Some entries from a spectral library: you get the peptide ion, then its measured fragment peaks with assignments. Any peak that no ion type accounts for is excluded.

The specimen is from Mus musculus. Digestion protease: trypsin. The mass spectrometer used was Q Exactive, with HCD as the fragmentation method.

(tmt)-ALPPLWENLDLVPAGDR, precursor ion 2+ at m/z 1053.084
112.087 : 21 Imm-R-NH3, 141.102 : 17 internal PA-CO, 158.092 : 28 y1-NH3, 159.091 : 66 Imm-W,
167.118 : 14 internal PP-CO, 169.097 : 25 internal PA, 175.119 : 257 y1, 183.149 : 51 internal LP-CO,
195.113 : 22 internal PP, 211.144 : 49 internal LP, 226.118 : 18 internal PAG, 228.134 : 13 internal NL,
230.170 : 381 intact tag, 273.212 : 312 a1, 290.145 : 11 y2, 301.207 : 1000 b1,
308.196 : 65 internal LPP, 316.129 : 15 internal WE, 330.140 : 18 y3-NH3, 341.145 : 38 internal PAGD,
347.167 : 16 y3, 386.296 : 270 a2, 397.224 : 12 internal PLW, 401.177 : 13 y4-NH3,
414.291 : 653 b2, 494.276 : 37 internal PPLW, 498.230 : 83 y5-NH3, 511.343 : 40 b3,
515.257 : 230 y5, 526.265 : 20 internal PLWE, 614.324 : 48 y6, 623.319 : 32 internal PPLWE,
693.485 : 17 a5, 721.480 : 55 b5, 727.408 : 302 y7, 825.410 : 13 y8-NH3,
842.435 : 50 y8, 846.439 : 37 y15(2+), 907.557 : 11 b6, 908.562 : 12 b6 M+1,
955.520 : 27 y9, 1069.563 : 53 y10, 1150.636 : 16 b8, 1181.587 : 10 y11-NH3,
1198.604 : 42 y11, 1199.605 : 46 y11 M+1, 1378.758 : 18 b10, 1379.759 : 30 b10 M+1,
1384.684 : 40 y12, 1385.687 : 65 y12 M+1, 1497.765 : 20 y13, 1594.821 : 45 y14,
1673.862 : 15 y15-H2O, 1691.873 : 90 y15
ID confidence: 0.99

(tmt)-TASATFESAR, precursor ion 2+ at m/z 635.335
102.055 : 109 Imm-E, 112.087 : 113 Imm-R-NH3, 120.081 : 443 Imm-F, 157.108 : 45 y1-H2O,
158.092 : 292 y1-NH3, 159.076 : 107 internal AS, 175.119 : 863 y1, 221.128 : 32 internal TF-CO,
229.129 : 113 y2-NH3, 230.170 : 1000 intact tag, 246.156 : 81 y2, 249.123 : 46 internal TF,
277.118 : 65 internal FE, 303.223 : 118 a1, 316.161 : 107 y3-NH3, 331.217 : 357 b1,
333.187 : 357 y3, 374.259 : 65 a2, 402.254 : 132 b2, 461.292 : 41 a3,
462.230 : 39 y4, 489.285 : 128 b3, 532.329 : 34 a4, 542.313 : 38 b4-H2O,
560.323 : 221 b4, 609.299 : 42 y5, 626.330 : 153 precursor-H2O(2+), 633.375 : 50 a5,
643.361 : 144 b5-H2O, 661.370 : 384 b5, 710.346 : 54 y6, 780.448 : 63 a6,
781.383 : 80 y7, 790.426 : 74 b6-H2O, 808.439 : 179 b6, 868.415 : 136 y8,
909.486 : 33 a7, 937.481 : 211 b7, 939.452 : 208 y9, 1006.498 : 59 b8-H2O,
1024.514 : 100 b8
ID confidence: 0.99

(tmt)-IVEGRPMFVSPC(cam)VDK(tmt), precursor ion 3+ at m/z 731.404
112.087 : 27 Imm-R-NH3, 120.081 : 126 Imm-F, 133.043 : 34 Imm-C(cam), 230.170 : 1000 intact tag,
315.259 : 156 a1, 343.254 : 278 b1, 376.275 : 599 y1, 392.747 : 43 b5(2+),
424.231 : 47 y5(2+), 432.760 : 36 b6-NH3(2+), 442.321 : 44 b2, 491.303 : 47 y2,
543.369 : 30 a3, 571.365 : 47 b3, 590.370 : 36 y3, 713.397 : 36 b11-NH3(2+),
750.400 : 36 y4, 767.461 : 59 b5-NH3, 811.420 : 38 y12(2+), 847.453 : 98 y5,
908.966 : 61 b14(2+), 925.473 : 37 y14(2+), 934.487 : 54 y6, 995.553 : 48 b7-NH3,
1033.557 : 35 y7, 1408.709 : 29 y10
ID confidence: 0.99

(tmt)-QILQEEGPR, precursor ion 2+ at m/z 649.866
101.071 : 184 Imm-Q, 102.055 : 101 Imm-E, 112.087 : 133 Imm-R-NH3, 155.081 : 75 internal GP,
158.092 : 161 y1-NH3, 175.119 : 431 y1, 230.170 : 1000 intact tag, 242.150 : 80 internal LQ,
255.145 : 406 y2-NH3, 258.108 : 53 internal QE, 272.171 : 95 y2, 312.166 : 341 y3-NH3,
329.193 : 873 y3, 330.233 : 271 a1, 358.228 : 827 b1, 440.225 : 50 y4-H2O,
441.209 : 66 y4-NH3, 443.318 : 118 a2, 458.235 : 332 y4, 471.312 : 499 b2,
584.396 : 358 b3, 587.278 : 50 y5, 641.353 : 94 precursor-NH3(2+), 684.458 : 64 a4,
712.454 : 314 b4, 715.334 : 95 y6, 813.501 : 55 a5, 828.419 : 256 y7,
841.497 : 313 b5, 941.504 : 289 y8, 942.548 : 56 a6, 970.540 : 253 b6,
1027.559 : 144 b7
ID confidence: 0.99

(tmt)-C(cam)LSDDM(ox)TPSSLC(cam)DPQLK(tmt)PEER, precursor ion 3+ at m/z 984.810
112.087 : 15 Imm-R-NH3, 133.043 : 17 Imm-C(cam), 157.097 : 16 internal PS-CO, 167.081 : 16 internal PS-H2O,
175.119 : 141 y1, 185.093 : 18 internal PS, 226.118 : 45 internal PQ, 230.170 : 239 intact tag,
254.113 : 31 internal PSS-H2O, 272.124 : 17 internal PSS, 304.161 : 154 y2, 362.205 : 40 a1,
390.200 : 116 b1, 444.260 : 19 y5(2+), 475.290 : 27 a2, 500.802 : 17 y6(2+),
503.284 : 68 b2, 513.230 : 29 y4-NH3, 530.257 : 177 y4, 564.831 : 17 y7(2+),
590.317 : 42 b3, 604.841 : 27 y8-NH3(2+), 613.358 : 1000 y8(2+), 660.264 : 43 internal PSSLC(cam)D,
670.872 : 21 y9(2+), 677.349 : 15 a4, 696.460 : 80 internal PQLK(tmt), 705.343 : 117 b4,
750.886 : 18 y10(2+), 792.375 : 49 a5, 807.427 : 14 y11(2+), 820.370 : 196 b5,
850.944 : 21 y12(2+), 887.514 : 50 y5, 903.406 : 52 b6-CH4SO, 922.554 : 43 internal PQLK(tmt)PE,
942.987 : 105 y14(2+), 963.476 : 201 precursor-CH4SO(3+), 967.403 : 29 b6, 1000.599 : 38 y6,
1004.455 : 115 b7-CH4SO, 1050.439 : 17 b7-H2O, 1068.451 : 49 b7, 1208.677 : 24 y8-NH3,
1225.709 : 233 y8, 1340.733 : 23 y9, 1500.767 : 29 y10, 1663.717 : 114 b13-CH4SO,
1727.696 : 26 b13, 1884.973 : 24 y14
ID confidence: 0.99

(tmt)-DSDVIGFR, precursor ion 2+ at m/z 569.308
112.087 : 115 Imm-R-NH3, 120.081 : 516 Imm-F, 157.108 : 30 y1-H2O, 158.092 : 304 y1-NH3,
171.113 : 22 internal IG, 175.119 : 666 y1, 177.102 : 178 internal GF-CO, 185.165 : 26 internal VI-CO,
205.097 : 102 internal GF, 213.160 : 20 internal VI, 230.170 : 459 intact tag, 270.181 : 19 internal VIG,
302.134 : 63 internal SDV, 305.160 : 115 y2-NH3, 322.187 : 42 y2, 345.197 : 176 b1,
362.182 : 212 y3-NH3, 379.208 : 97 y3, 404.233 : 35 a2, 432.229 : 54 b2,
475.268 : 130 y4-NH3, 492.292 : 66 y4, 529.246 : 20 b3-H2O, 547.256 : 1000 b3,
560.302 : 40 precursor-H2O(2+), 574.334 : 19 y5-NH3, 591.361 : 536 y5, 618.330 : 69 a4,
646.324 : 571 b4, 689.361 : 20 y6-NH3, 706.389 : 52 y6, 731.415 : 52 a5,
759.407 : 168 b5, 793.419 : 345 y7, 816.429 : 242 b6
ID confidence: 0.99